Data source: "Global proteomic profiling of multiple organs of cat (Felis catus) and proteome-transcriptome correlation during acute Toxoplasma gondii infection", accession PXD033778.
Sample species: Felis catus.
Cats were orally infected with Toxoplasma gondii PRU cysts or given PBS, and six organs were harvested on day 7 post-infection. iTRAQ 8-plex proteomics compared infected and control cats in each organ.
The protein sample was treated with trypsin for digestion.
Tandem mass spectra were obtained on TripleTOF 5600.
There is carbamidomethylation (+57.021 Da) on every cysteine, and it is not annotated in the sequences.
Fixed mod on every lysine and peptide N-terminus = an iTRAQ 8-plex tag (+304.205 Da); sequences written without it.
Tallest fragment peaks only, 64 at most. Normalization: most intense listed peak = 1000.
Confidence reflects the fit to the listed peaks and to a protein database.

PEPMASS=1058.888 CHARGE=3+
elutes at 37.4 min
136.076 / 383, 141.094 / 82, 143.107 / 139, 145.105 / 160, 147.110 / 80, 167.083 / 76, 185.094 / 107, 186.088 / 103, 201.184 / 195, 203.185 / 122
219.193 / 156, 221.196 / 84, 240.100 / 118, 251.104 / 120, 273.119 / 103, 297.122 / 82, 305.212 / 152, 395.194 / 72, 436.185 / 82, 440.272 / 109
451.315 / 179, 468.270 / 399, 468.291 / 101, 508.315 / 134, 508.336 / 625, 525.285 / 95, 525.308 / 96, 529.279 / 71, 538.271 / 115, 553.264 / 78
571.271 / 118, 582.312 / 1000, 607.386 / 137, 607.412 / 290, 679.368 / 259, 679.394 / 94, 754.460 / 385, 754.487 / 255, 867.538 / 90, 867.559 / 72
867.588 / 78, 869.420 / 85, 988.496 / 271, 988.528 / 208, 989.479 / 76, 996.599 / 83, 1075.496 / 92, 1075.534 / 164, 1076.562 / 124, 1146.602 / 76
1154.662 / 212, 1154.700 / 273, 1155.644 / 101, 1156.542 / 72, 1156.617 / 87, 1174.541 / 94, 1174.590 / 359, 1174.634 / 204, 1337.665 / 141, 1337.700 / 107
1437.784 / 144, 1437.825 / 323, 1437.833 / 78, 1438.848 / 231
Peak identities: 136.076 = imm Y; 186.088 = GQ internal; 273.119 = SGQ internal; 305.212 = tag ion; 440.272 = a1; 451.315 = y1; 468.270 = b1; 508.336 = y2; 571.271 = PSVGTE internal; 582.312 = b3; 607.412 = y3; 679.368 = b4; 754.487 = y4; 867.559 = y5; 988.496 = b7; 996.599 = y6; 1075.534 = b8; 1146.602 = a9; 1154.662 = y8; 1174.590 = b9; 1337.665 = b10; 1437.825 = y11
Sequences that fit:
1) YGGPPPDSVYSGQQPSVGTEIFVGK (prob. 99%)
Formula: C130[13C]14H220N34[15N]2O44 | Monoisotopic mass: 3173.6495 Da | Intensity explained: 53% | Bonds covered: 15 of 24 | Residues whose order the peaks leave open: P5-D7, S11-Q14, P15-V17, G18-T19